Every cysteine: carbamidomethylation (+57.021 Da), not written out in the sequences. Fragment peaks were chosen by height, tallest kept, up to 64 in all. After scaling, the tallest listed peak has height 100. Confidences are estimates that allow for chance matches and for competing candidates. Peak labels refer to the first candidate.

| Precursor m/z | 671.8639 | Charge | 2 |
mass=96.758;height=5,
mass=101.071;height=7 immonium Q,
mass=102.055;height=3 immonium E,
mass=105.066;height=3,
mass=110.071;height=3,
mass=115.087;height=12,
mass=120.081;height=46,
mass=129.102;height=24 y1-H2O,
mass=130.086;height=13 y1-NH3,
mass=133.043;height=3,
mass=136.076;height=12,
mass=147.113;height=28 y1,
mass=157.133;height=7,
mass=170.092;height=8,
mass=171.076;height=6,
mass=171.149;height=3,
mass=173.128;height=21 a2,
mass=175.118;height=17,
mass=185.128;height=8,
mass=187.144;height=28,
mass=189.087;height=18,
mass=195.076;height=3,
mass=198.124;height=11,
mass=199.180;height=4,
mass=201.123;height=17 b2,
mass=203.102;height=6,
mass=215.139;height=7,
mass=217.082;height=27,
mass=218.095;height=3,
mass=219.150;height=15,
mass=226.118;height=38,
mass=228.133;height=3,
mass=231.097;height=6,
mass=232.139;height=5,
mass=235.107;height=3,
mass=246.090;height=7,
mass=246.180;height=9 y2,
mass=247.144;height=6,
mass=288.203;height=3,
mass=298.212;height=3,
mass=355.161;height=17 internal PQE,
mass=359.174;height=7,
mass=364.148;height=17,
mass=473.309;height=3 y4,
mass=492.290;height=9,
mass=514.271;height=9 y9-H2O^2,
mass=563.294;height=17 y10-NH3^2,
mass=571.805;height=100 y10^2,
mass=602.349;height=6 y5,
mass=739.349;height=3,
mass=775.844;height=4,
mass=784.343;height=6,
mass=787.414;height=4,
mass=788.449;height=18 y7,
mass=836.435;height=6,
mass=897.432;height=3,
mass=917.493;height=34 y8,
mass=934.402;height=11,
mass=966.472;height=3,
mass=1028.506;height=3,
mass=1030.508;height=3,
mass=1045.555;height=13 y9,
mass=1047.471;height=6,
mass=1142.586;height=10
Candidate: LSPQESVENIVK
Confidence: very strong, 99%
Alternative assignments: none
Explained intensity: 44% | Bonds covered: 8 of 11 | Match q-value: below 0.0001 | Protein: Uncharacterized protein (TRIADDRAFT_25185, B3RWR5) | Precursor neutral mass: 1341.713 Da | Order taken from the database: L1-S2, S6-V7, N9-I10

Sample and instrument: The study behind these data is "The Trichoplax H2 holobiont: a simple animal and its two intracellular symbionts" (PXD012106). This one is from Trichoplax sp. H2. Proteins were digested with trypsin. Fragmentation by HCD; spectra measured on Q Exactive.